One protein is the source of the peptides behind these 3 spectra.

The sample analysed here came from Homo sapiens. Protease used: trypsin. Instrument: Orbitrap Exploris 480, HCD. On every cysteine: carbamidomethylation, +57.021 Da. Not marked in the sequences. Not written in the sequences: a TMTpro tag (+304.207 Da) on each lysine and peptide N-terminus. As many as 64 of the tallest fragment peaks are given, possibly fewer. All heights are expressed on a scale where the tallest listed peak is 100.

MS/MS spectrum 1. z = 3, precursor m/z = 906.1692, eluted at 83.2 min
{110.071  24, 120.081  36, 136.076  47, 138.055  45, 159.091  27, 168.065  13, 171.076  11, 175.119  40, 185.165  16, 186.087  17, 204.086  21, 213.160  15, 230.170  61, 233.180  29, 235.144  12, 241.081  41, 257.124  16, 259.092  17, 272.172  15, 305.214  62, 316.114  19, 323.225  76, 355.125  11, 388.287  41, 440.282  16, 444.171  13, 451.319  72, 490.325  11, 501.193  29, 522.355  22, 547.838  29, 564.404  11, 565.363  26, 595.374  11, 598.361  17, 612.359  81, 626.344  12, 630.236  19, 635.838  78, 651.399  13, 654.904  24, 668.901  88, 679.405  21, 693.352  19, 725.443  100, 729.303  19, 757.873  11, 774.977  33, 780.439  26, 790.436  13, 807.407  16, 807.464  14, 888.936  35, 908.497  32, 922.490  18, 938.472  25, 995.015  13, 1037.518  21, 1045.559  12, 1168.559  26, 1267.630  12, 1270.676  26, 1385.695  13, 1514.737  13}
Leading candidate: KLEDEILVMDDQNNK 0.99
Peaks accounted for: cleaved tag (305.214), y1 (451.319), b3++ (490.325), b4++ (547.838), y2 (565.363), b5++ (612.359), b6++ (668.901), y3 (679.405), b7++ (725.443), b8++ (774.977), y4-NH3 (790.436), y4 (807.464), y5 (922.490), y6 (1037.518), y7 (1168.559), y8 (1267.630)

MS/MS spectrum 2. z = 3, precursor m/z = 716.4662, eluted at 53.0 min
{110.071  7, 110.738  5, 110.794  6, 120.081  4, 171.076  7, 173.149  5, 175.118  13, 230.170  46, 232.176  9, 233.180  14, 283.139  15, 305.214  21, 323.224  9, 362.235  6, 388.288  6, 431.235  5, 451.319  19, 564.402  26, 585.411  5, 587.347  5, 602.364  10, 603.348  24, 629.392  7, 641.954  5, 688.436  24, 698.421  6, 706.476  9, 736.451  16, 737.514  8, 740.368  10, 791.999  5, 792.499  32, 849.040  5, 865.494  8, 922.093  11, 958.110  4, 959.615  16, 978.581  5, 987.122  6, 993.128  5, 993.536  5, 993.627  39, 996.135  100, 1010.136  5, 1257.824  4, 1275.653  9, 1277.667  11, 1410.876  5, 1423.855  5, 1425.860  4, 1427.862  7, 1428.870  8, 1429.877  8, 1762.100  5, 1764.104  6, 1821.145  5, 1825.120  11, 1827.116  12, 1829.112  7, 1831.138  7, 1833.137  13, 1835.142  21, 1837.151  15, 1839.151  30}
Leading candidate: KKLEGDLK 0.99
Peaks accounted for: cleaved tag (305.214), y1 (451.319), y2 (564.402), b2++ (585.411), b3++ (641.954), b4++ (706.476), y4 (736.451), b1 (737.514), b6++ (792.499), b7++ (849.040), y5 (865.494), y6 (978.581), y7 (1410.876)

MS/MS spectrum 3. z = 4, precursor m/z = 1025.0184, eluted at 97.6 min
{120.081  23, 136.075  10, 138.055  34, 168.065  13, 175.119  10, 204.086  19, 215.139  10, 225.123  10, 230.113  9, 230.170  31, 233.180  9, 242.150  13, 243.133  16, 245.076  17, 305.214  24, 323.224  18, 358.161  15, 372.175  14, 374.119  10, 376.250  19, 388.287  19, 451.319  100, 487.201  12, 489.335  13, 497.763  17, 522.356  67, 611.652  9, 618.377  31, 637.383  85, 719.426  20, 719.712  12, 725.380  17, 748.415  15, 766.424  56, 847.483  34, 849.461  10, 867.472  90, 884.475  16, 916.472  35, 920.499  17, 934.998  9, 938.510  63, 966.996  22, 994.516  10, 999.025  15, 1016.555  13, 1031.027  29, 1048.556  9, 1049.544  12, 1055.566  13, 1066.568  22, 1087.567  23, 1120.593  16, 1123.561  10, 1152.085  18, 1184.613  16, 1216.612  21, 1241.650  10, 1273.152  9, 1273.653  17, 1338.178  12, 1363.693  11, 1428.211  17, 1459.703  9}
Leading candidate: ALETQM(ox)EEM(ox)KTQLEELEDELQATEDAK 0.99
Peaks accounted for: LE-CO internal (215.139), LE-H2O internal (225.123), TQ internal (230.113), QL internal (242.150), LE internal (243.133), ED internal (245.076), cleaved tag (305.214), LED internal (358.161), LEE internal (372.175), EDE internal (374.119), b1 (376.250), y1 (451.319), ELED internal (487.201), b2 (489.335), y2 (522.356), b3 (618.377), y3 (637.383), b4 (719.426), y4-H2O (748.415), y4 (766.424), b5 (847.483), y5-H2O (849.461), y5 (867.472), b10++ (916.472), y6-H2O (920.499), y6 (938.510), b11++ (966.996), b6 (994.516), b12++ (1031.027), y7-H2O (1048.556), y7-NH3 (1049.544), y7 (1066.568), b13++ (1087.567), b7 (1123.561), b14++ (1152.085), b15++ (1216.612), b16++ (1273.152), b16++ isotope (1273.653), b19++ (1459.703)

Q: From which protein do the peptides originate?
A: Myosin-11 (MYH11, P35749).